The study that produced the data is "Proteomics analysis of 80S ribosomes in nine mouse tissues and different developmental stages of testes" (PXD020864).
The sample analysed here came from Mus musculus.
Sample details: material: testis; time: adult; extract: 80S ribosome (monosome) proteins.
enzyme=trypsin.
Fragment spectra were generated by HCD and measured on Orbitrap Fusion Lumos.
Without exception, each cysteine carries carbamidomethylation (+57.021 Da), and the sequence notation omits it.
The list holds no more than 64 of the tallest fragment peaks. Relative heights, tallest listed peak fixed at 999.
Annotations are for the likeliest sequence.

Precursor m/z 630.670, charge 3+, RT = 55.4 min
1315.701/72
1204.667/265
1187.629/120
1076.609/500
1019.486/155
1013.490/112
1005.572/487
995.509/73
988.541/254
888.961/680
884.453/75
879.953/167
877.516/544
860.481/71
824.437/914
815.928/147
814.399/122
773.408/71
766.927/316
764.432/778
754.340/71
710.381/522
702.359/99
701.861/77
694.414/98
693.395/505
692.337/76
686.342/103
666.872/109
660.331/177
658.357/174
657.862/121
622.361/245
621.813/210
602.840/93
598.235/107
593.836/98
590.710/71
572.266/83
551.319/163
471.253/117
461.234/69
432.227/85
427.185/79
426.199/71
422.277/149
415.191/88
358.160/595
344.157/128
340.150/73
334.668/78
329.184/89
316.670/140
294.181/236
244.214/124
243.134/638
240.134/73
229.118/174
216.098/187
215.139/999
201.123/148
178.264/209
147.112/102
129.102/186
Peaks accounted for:
129.102: y1-H2O
147.112: y1
201.123: internal LS
215.139: a2
216.098: internal SQ
229.118: internal DL
243.134: b2
294.181: y2
329.184: internal LSQ
340.150: b3-H2O
344.157: internal SQQ
358.160: b3
415.191: internal SQQA
422.277: y3
471.253: b4
551.319: y4
593.836: y11-H2O 2+
602.840: y11 2+
622.361: y5
657.862: y12-H2O 2+
658.357: y12-NH3 2+
666.872: y12 2+
686.342: b6
693.395: y6
701.861: y13-NH3 2+
702.359: y13-NH3 2+ iso1
710.381: y13 2+
764.432: y7
766.927: y14 2+
814.399: b7
815.928: y15-NH3 2+
824.437: y15 2+
860.481: y8-NH3
877.516: y8
879.953: y16-H2O 2+
888.961: y16 2+
988.541: y9-NH3
1005.572: y9
1013.490: b9
1076.609: y10
1187.629: y11-NH3
1204.667: y11
1315.701: y12-NH3
Candidate sequences:
1. IEDLSQQAQLAAAEKFK | 99%
Monoisotopic mass: 1888.9894 Da
From protein: Nascent polypeptide-associated complex subunit alpha (Naca, Q60817)
Location: 128-144
Organism: Mus musculus
Observed mass: 1888.988 Da